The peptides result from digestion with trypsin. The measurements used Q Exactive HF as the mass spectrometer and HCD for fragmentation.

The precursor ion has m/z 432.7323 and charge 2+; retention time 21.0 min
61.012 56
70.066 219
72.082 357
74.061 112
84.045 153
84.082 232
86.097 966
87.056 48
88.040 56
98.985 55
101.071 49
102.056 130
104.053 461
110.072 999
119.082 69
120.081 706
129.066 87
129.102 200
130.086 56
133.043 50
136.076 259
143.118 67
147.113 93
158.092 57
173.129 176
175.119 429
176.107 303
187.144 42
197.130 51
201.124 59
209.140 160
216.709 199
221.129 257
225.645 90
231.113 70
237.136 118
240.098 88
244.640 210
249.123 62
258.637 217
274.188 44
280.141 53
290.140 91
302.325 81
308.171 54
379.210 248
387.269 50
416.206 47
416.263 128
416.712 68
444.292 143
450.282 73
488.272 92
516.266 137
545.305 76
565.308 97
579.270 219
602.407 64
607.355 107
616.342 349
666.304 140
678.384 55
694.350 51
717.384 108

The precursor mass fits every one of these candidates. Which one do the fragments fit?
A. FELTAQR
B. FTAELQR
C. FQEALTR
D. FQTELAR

B. Per candidate, the matched b and y ions number 2 for A, 6 for B, 2 for C and 3 for D.

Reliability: 0.99
Peaks accounted for: 175.119 -> y1, 416.263 -> y3, 545.305 -> y4, 616.342 -> y5, 717.384 -> y6, 249.123 -> b2, 158.092 -> y1-NH3, 231.113 -> b2-H2O, 221.129 -> a2, 74.061 -> immonium T, 84.045 -> immonium E-H2O, 86.097 -> immonium L/I, 101.071 -> immonium Q, 102.056 -> immonium E, 120.081 -> immonium F
Further peaks fit a co-eluting peptide: HVAAHLSPC(+57.02)FR (3+, m/z 432.22): 237.136 -> b2, 308.171 -> b3, 379.210 -> b4, 516.266 -> b5, 579.270 -> y4, 666.304 -> y5